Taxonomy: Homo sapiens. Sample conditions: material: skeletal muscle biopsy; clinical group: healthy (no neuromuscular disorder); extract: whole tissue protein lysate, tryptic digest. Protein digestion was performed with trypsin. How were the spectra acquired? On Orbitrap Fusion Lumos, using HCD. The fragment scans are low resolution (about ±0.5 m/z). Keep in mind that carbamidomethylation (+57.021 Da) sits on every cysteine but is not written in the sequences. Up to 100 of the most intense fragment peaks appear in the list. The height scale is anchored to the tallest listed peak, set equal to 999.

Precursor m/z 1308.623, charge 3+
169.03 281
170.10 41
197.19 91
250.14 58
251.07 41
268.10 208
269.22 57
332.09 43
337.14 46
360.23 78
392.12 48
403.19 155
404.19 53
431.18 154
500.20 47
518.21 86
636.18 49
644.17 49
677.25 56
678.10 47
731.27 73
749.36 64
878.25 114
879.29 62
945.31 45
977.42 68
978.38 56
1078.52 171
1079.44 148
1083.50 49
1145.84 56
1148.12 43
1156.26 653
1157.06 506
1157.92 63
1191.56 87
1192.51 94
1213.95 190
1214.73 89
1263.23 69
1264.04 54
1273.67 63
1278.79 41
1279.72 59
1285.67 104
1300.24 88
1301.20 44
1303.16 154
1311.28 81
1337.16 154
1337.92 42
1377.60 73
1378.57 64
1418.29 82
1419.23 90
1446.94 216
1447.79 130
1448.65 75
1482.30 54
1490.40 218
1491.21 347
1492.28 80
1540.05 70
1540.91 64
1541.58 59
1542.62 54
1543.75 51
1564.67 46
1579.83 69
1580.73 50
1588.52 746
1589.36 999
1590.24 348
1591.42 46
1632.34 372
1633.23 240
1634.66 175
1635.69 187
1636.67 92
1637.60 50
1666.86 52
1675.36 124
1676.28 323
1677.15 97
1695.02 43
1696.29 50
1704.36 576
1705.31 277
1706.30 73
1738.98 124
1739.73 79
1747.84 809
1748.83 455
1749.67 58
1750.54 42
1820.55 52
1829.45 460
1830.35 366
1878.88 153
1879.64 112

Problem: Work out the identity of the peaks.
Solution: 169.03 is b2; 250.14 is b3-H2O; 268.10 is b3; 403.19 is a4; 431.18 is b4; 500.20 is b5-H2O; 518.21 is b5; 636.18 is y6; 644.17 is b7-H2O; 731.27 is b8-H2O; 749.36 is b8; 878.25 is y8; 879.29 is y8 M+1; 945.31 is b10; 977.42 is y9; 1078.52 is y10; 1079.44 is y10 M+1; 1156.26 is y20++; 1191.56 is y11; 1263.23 is y22++; 1377.60 is y12; 1378.57 is y12 M+1; 1418.29 is y24++; 1446.94 is y25++; 1490.40 is y26++; 1588.52 is y28++; 1634.66 is y15; 1635.69 is y15 M+1; 1675.36 is y30++; 1878.88 is y17

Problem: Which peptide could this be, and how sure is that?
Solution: APVYSGSSPVSGYFVDFREEDAGEWITVNQTTTASR
Certainty: 0.99
Could also be: none